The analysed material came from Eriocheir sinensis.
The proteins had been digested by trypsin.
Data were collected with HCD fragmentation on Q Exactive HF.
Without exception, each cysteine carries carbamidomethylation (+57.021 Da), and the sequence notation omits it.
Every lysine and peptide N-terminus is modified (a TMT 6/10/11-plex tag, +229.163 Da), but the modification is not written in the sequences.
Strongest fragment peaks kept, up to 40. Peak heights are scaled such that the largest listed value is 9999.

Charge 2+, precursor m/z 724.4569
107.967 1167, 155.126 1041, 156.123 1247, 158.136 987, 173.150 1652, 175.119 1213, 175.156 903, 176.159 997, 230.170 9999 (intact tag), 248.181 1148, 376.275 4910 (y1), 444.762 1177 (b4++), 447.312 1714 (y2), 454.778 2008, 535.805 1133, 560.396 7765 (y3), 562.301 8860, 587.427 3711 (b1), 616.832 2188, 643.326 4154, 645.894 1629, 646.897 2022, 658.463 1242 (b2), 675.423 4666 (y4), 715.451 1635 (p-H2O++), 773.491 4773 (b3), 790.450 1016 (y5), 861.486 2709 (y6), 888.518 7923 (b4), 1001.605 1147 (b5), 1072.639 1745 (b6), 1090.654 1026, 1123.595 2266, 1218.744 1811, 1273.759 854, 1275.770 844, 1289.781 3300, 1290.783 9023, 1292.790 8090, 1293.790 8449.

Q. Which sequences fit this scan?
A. KADDLAK - secure, 99%

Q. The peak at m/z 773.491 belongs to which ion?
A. At m/z 773.491 the ion is b3, which denotes the first 3 residues (KAD), charge 1+.

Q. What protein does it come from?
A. Farnesoic acid O-methyltransferase (FAMeT, D0ENM5), residues 70 to 76.

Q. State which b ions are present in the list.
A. b1, b2, b3, b4, b5 and b6.

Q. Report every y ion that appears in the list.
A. y1, y2, y3, y4, y5 and y6.